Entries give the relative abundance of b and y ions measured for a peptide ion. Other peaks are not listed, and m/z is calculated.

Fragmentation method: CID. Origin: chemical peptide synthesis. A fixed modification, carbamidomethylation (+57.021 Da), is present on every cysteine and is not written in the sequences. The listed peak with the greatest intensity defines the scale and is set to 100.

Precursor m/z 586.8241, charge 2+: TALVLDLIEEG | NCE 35
Masse 205.082, Int. 13 <y2+>
Masse 286.176, Int. 13 <b3+>
Masse 334.124, Int. 35 <y3+>
Masse 385.245, Int. 29 <b4+>
Masse 447.209, Int. 45 <y4+>
Masse 498.329, Int. 52 <b5+>
Masse 560.293, Int. 55 <y5+>
Masse 613.356, Int. 55 <b6+>
Masse 675.320, Int. 55 <y6+>
Masse 726.440, Int. 64 <b7+>
Masse 788.404, Int. 29 <y7+>
Masse 839.524, Int. 100 <b8+>
Masse 887.472, Int. 10 <y8+>
Masse 968.566, Int. 52 <b9+>
Masse 1000.556, Int. 3 <y9+>

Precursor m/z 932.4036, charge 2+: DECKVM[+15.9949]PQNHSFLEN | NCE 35
Masse 375.187, Int. 2 <y3+>
Masse 405.107, Int. 9 <b3+>
Masse 522.256, Int. 2 <y4+>
Masse 533.202, Int. 5 <b4+>
Masse 609.288, Int. 2 <y5+>
Masse 616.772, Int. 1 <y10++>
Masse 628.263, Int. 2 <b10++>
Masse 632.271, Int. 21 <b5+>
Masse 666.306, Int. 1 <y11++>
Masse 671.779, Int. 5 <b11++>
Masse 730.354, Int. 5 <y12++>
Masse 745.314, Int. 11 <b12++>
Masse 746.347, Int. 14 <y6+>
Masse 779.306, Int. 54 <b6+>
Masse 801.856, Int. 33 <b13++>
Masse 810.369, Int. 24 <y13++>
Masse 860.390, Int. 9 <y7+>
Masse 866.377, Int. 100 <b14++>
Masse 874.890, Int. 20 <y14++>
Masse 876.359, Int. 2 <b7+>
Masse 988.448, Int. 1 <y8+>
Masse 1004.418, Int. 7 <b8+>
Masse 1085.501, Int. 74 <y9+>
Masse 1118.460, Int. 8 <b9+>
Masse 1232.536, Int. 18 <y10+>
Masse 1255.519, Int. 12 <b10+>
Masse 1331.605, Int. 7 <y11+>
Masse 1342.551, Int. 5 <b11+>
Masse 1459.700, Int. 1 <y12+>
Masse 1489.620, Int. 3 <b12+>
Masse 1602.704, Int. 1 <b13+>

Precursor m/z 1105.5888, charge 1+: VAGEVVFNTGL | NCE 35
Masse 357.177, Int. 10 <b4+>
Masse 456.245, Int. 22 <b5+>
Masse 551.282, Int. 30 <y5+>
Masse 555.314, Int. 45 <b6+>
Masse 650.351, Int. 35 <y6+>
Masse 702.382, Int. 75 <b7+>
Masse 749.419, Int. 12 <y7+>
Masse 816.425, Int. 62 <b8+>
Masse 878.462, Int. 3 <y8+>
Masse 917.473, Int. 100 <b9+>
Masse 935.483, Int. 23 <y9+>
Masse 974.494, Int. 43 <b10+>
Masse 1006.520, Int. 2 <y10+>

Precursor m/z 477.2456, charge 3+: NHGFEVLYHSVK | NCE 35
Masse 147.113, Int. 3 <y1+>
Masse 235.640, Int. 14 <y4++>
Masse 246.181, Int. 2 <y2+>
Masse 252.109, Int. 18 <b2+>
Masse 293.124, Int. 1 <b5++>
Masse 309.131, Int. 2 <b3+>
Masse 317.171, Int. 17 <y5++>
Masse 333.213, Int. 13 <y3+>
Masse 342.659, Int. 4 <b6++>
Masse 373.713, Int. 28 <y6++>
Masse 399.201, Int. 5 <b7++>
Masse 423.248, Int. 20 <y7++>
Masse 456.199, Int. 5 <b4+>
Masse 470.272, Int. 8 <y4+>
Masse 487.769, Int. 3 <y8++>
Masse 549.262, Int. 9 <b9++>
Masse 561.303, Int. 8 <y9++>
Masse 585.242, Int. 33 <b5+>
Masse 589.814, Int. 83 <y10++>
Masse 592.778, Int. 5 <b10++>
Masse 633.336, Int. 100 <y5+>
Masse 642.312, Int. 8 <b11++>
Masse 658.343, Int. 5 <y11++>
Masse 684.310, Int. 45 <b6+>
Masse 746.420, Int. 32 <y6+>
Masse 797.394, Int. 13 <b7+>
Masse 845.488, Int. 4 <y7+>
Masse 960.457, Int. 3 <b8+>

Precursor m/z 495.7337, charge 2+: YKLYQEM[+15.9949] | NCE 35
Masse 166.053, Int. 8 <y1+>
Masse 292.166, Int. 64 <b2+>
Masse 295.096, Int. 20 <y2+>
Masse 348.689, Int. 2 <b5++>
Masse 405.250, Int. 29 <b3+>
Masse 413.211, Int. 22 <b6++>
Masse 414.202, Int. 4 <y6++>
Masse 423.154, Int. 28 <y3+>
Masse 568.313, Int. 29 <b4+>
Masse 586.218, Int. 18 <y4+>
Masse 696.372, Int. 24 <b5+>
Masse 699.302, Int. 100 <y5+>
Masse 825.414, Int. 19 <b6+>
Masse 827.397, Int. 3 <y6+>

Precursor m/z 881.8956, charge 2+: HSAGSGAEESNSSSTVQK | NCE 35
Masse 275.171, Int. 12 <y2+>
Masse 353.157, Int. 6 <b4+>
Masse 374.240, Int. 9 <y3+>
Masse 413.670, Int. 3 <b9++>
Masse 440.189, Int. 3 <b5+>
Masse 475.287, Int. 12 <y4+>
Masse 497.210, Int. 3 <b6+>
Masse 557.723, Int. 15 <b12++>
Masse 562.320, Int. 15 <y5+>
Masse 568.247, Int. 24 <b7+>
Masse 644.755, Int. 6 <b14++>
Masse 649.352, Int. 18 <y6+>
Masse 697.290, Int. 47 <b8+>
Masse 734.332, Int. 15 <y15++>
Masse 736.384, Int. 29 <y7+>
Masse 744.813, Int. 6 <b16++>
Masse 769.850, Int. 21 <y16++>
Masse 808.843, Int. 21 <b17++>
Masse 813.366, Int. 47 <y17++>
Masse 826.333, Int. 59 <b9+>
Masse 850.427, Int. 32 <y8+>
Masse 913.365, Int. 15 <b10+>
Masse 937.458, Int. 100 <y9+>
Masse 1027.408, Int. 18 <b11+>
Masse 1066.501, Int. 68 <y10+>
Masse 1114.440, Int. 18 <b12+>
Masse 1195.544, Int. 41 <y11+>
Masse 1201.472, Int. 18 <b13+>
Masse 1266.581, Int. 12 <y12+>
Masse 1288.504, Int. 12 <b14+>
Masse 1323.602, Int. 26 <y13+>
Masse 1389.551, Int. 9 <b15+>
Masse 1410.634, Int. 18 <y14+>
Masse 1467.656, Int. 65 <y15+>
Masse 1488.620, Int. 41 <b16+>
Masse 1538.693, Int. 82 <y16+>
Masse 1616.678, Int. 21 <b17+>
Masse 1625.725, Int. 18 <y17+>

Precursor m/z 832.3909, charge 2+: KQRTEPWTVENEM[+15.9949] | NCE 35
Masse 295.096, Int. 5 <y2+>
Masse 409.139, Int. 12 <y3+>
Masse 413.262, Int. 5 <b3+>
Masse 514.310, Int. 7 <b4+>
Masse 538.181, Int. 10 <y4+>
Masse 563.804, Int. 5 <b9++>
Masse 628.325, Int. 7 <b10++>
Masse 637.250, Int. 10 <y5+>
Masse 643.352, Int. 78 <b5+>
Masse 685.347, Int. 27 <b11++>
Masse 738.297, Int. 10 <y6+>
Masse 740.405, Int. 17 <b6+>
Masse 749.868, Int. 100 <b12++>
Masse 768.343, Int. 24 <y12++>
Masse 926.484, Int. 41 <b7+>
Masse 1021.430, Int. 54 <y8+>
Masse 1027.532, Int. 15 <b8+>
Masse 1126.600, Int. 66 <b9+>
Masse 1255.643, Int. 39 <b10+>
Masse 1369.686, Int. 10 <b11+>
Masse 1407.621, Int. 7 <y11+>
Masse 1498.729, Int. 5 <b12+>

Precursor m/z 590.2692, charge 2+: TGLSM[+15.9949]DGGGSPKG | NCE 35
Masse 204.134, Int. 4 <y2+>
Masse 272.160, Int. 13 <b3+>
Masse 301.187, Int. 34 <y3+>
Masse 359.193, Int. 7 <b4+>
Masse 388.219, Int. 12 <y4+>
Masse 411.177, Int. 5 <y9++>
Masse 445.241, Int. 6 <y5+>
Masse 454.693, Int. 18 <y10++>
Masse 502.262, Int. 22 <y6+>
Masse 506.228, Int. 11 <b5+>
Masse 511.235, Int. 34 <y11++>
Masse 539.745, Int. 17 <y12++>
Masse 552.753, Int. 4 <b12++>
Masse 559.283, Int. 42 <y7+>
Masse 621.255, Int. 15 <b6+>
Masse 674.310, Int. 31 <y8+>
Masse 678.276, Int. 2 <b7+>
Masse 735.298, Int. 3 <b8+>
Masse 792.319, Int. 3 <b9+>
Masse 821.346, Int. 28 <y9+>
Masse 879.351, Int. 20 <b10+>
Masse 908.378, Int. 100 <y10+>
Masse 1021.462, Int. 5 <y11+>
Masse 1078.483, Int. 3 <y12+>

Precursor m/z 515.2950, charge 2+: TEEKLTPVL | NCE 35
Masse 231.170, Int. 29 <y2+>
Masse 301.163, Int. 1 <b5++>
Masse 328.223, Int. 51 <y3+>
Masse 360.140, Int. 5 <b3+>
Masse 400.213, Int. 20 <b7++>
Masse 429.271, Int. 25 <y4+>
Masse 449.748, Int. 100 <b8++>
Masse 464.771, Int. 3 <y8++>
Masse 488.235, Int. 8 <b4+>
Masse 542.355, Int. 3 <y5+>
Masse 601.319, Int. 22 <b5+>
Masse 670.450, Int. 7 <y6+>
Masse 702.367, Int. 57 <b6+>
Masse 799.492, Int. 64 <y7+>
Masse 898.488, Int. 32 <b8+>
Masse 928.535, Int. 1 <y8+>

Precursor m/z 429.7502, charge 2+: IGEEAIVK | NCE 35
Masse 147.113, Int. 6 <y1+>
Masse 171.113, Int. 20 <b2+>
Masse 246.181, Int. 11 <y2+>
Masse 300.155, Int. 6 <b3+>
Masse 359.265, Int. 4 <y3+>
Masse 500.235, Int. 3 <b5+>
Masse 559.345, Int. 17 <y5+>
Masse 613.319, Int. 4 <b6+>
Masse 688.388, Int. 53 <y6+>
Masse 712.388, Int. 9 <b7+>
Masse 745.409, Int. 100 <y7+>